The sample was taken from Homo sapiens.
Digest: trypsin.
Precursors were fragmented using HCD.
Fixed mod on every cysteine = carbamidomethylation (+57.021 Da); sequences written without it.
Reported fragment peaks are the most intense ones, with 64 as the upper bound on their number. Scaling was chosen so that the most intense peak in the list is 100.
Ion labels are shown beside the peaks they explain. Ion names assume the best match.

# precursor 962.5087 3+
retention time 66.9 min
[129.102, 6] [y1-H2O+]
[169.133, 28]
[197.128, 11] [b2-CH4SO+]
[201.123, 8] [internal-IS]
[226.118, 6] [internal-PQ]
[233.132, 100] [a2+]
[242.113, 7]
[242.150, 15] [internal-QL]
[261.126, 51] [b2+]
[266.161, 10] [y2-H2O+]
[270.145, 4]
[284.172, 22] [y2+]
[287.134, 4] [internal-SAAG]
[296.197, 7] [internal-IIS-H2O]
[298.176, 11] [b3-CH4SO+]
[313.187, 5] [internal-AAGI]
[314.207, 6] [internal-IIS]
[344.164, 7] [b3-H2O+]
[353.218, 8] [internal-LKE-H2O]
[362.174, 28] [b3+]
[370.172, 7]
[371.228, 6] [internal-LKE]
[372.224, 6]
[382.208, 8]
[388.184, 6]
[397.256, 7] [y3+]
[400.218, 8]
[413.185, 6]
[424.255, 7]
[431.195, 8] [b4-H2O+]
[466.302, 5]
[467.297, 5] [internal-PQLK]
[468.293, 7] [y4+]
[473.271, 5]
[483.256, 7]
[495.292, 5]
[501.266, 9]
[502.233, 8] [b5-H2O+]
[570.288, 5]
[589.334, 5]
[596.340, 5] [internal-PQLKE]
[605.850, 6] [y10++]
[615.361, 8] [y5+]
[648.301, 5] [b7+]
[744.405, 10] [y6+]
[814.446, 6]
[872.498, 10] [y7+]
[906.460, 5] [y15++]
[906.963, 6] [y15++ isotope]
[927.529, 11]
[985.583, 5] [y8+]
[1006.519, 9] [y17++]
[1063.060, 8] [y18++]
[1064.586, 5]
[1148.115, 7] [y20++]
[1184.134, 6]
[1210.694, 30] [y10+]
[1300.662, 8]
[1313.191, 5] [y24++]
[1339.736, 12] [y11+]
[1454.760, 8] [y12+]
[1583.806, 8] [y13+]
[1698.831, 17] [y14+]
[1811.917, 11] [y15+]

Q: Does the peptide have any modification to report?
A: Yes - oxidation on M1.

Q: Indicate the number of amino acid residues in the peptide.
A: Peptide length = 26 residues.

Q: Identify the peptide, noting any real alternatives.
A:
1. M[Oxidation]ITSAAGIISLLDEDEPQLKEFALHK | 0.99

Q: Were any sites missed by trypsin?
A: Cleavage was missed after K20, for a total of 1.

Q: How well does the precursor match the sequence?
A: Computed m/z 962.5037, giving +5.2 ppm error.

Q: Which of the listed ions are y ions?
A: y2, y3, y4, y5, y6, y7, y8, y10, y11, y12, y13, y14, y15, y17, y18, y20 and y24.

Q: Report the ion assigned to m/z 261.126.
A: The annotation at m/z 261.126 is b2+, which stands for the first 2 residues (MI), charge 1+.